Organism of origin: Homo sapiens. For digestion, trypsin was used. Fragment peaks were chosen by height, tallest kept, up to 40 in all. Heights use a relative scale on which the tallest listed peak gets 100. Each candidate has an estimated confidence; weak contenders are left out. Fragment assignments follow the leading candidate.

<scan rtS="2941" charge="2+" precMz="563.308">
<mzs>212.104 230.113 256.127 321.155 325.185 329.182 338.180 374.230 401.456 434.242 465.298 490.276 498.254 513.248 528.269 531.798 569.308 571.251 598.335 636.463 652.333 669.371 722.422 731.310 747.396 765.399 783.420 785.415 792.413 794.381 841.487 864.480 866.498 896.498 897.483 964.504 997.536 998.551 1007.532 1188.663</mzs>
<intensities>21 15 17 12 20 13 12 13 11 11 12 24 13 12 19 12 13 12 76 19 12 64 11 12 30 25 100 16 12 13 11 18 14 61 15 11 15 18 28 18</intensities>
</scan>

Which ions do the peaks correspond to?
338.180 y2 +YR; 598.335 y4 +FL; 669.371 y5 +A; 783.420 y6 +N; 896.498 y7 +L; 997.536 y8 +T; 230.113 b2 +(cam)-AT; 528.269 b5 +LNA; 321.155 y2-NH3; 434.242 y3-NH3; 652.333 y5-NH3; 490.276 y8-H2O^2; 212.104 b2-H2O; 325.185 b3-H2O; 329.182 internal-TLN

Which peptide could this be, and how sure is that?
(cam)-ATLNAFLYR - 85%